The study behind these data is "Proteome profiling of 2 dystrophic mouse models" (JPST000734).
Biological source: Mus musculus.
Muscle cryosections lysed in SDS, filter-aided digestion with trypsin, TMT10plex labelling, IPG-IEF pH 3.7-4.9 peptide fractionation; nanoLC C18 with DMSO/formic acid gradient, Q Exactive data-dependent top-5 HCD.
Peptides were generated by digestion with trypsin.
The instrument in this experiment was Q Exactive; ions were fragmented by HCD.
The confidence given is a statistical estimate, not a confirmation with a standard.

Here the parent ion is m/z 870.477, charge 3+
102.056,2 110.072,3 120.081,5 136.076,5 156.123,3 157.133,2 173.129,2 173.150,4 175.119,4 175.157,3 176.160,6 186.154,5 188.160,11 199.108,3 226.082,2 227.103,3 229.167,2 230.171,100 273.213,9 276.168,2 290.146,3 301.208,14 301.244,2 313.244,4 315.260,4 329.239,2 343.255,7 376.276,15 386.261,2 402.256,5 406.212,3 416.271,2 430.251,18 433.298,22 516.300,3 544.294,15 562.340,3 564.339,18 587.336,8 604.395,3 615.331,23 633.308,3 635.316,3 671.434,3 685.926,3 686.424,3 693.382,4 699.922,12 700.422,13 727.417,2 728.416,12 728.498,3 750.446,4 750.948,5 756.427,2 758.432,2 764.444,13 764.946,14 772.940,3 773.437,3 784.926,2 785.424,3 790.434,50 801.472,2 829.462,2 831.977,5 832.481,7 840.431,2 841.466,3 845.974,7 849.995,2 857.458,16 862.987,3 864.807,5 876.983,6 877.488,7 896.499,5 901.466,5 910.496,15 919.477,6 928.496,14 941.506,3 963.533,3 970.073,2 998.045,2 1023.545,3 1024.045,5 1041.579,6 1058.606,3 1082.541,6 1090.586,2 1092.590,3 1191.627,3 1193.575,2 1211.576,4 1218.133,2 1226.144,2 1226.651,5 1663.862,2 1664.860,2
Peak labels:
  376.276 y1
  433.298 y2
  564.339 y3
  693.382 y4
  790.434 y5
  919.477 y6
  1082.541 y7
  1211.576 y8
  784.926 y9++
  841.466 y10++
  876.983 y11++
  941.506 y12++
  998.045 y13++
  1090.586 y15++
  301.208 b1
  430.251 b2
  544.294 b3
  615.331 b4
  728.416 b5
  857.458 b6
  928.496 b7
  1041.579 b8
  699.922 b9++
  764.444 b10++
  845.974 b11++
  910.496 b12++
  1023.545 b14++
  416.271 y2-NH3
  901.466 y6-H2O
  1193.575 y8-H2O
  840.431 b6-NH3
  273.213 a1
  402.256 a2
  516.300 a3
  587.336 a4
  700.422 a5
  829.462 a6
  864.807 parent-NH3+++
  199.108 internal-EP-CO
  227.103 internal-EP
  671.434 internal-EALK(tmt)
  102.056 immonium E
  136.076 immonium Y
  230.171 tag ion
  764.946 b10++ 13C
  785.424 y9++ 13C
  877.488 y11++ 13C
  1024.045 b14++ 13C
What it could be:
1. (tmt)-AENAIEALK(tmt)EYEPEMGK(tmt) - very high
Modified residues: a TMT 6/10/11-plex tag on the N-terminus, a TMT 6/10/11-plex tag on K9 and a TMT 6/10/11-plex tag on K17 | Chemical formula: C107[13C]12H192N23[15N]3O36S | Intensity explained: 75% | Precursor neutral mass: 2608.409 Da | Peptide ends: one end was not made by the enzyme | Order not shown by the fragments: none